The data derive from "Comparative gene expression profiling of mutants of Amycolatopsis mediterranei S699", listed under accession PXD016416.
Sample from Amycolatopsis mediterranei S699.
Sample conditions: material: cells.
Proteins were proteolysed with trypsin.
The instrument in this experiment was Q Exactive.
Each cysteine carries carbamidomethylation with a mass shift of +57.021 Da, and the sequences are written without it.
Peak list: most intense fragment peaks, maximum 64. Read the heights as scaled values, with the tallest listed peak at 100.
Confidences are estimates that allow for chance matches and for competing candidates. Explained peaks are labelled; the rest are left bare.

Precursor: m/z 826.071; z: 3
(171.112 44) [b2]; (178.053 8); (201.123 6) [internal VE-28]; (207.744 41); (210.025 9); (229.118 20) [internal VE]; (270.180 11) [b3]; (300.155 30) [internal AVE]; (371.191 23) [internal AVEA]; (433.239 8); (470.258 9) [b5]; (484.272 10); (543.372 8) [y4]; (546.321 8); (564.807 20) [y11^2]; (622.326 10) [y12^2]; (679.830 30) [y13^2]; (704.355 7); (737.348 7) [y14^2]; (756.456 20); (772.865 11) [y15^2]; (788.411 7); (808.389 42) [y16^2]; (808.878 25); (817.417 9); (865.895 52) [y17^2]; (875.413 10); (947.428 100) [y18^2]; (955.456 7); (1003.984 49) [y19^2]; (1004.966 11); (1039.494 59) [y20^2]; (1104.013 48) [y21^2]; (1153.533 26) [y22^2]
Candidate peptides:
  VAVEALYDAADDDTASGGPDLVRR, probability 99%
Chemical formula: C104H166N30O40; Explained intensity: 77%; Cleavages seen: 13 of 23; Protein: Proteasome subunit beta (prcB, A0A9R0NZH1); Residues: 219-242; Taxon: Amycolatopsis mediterranei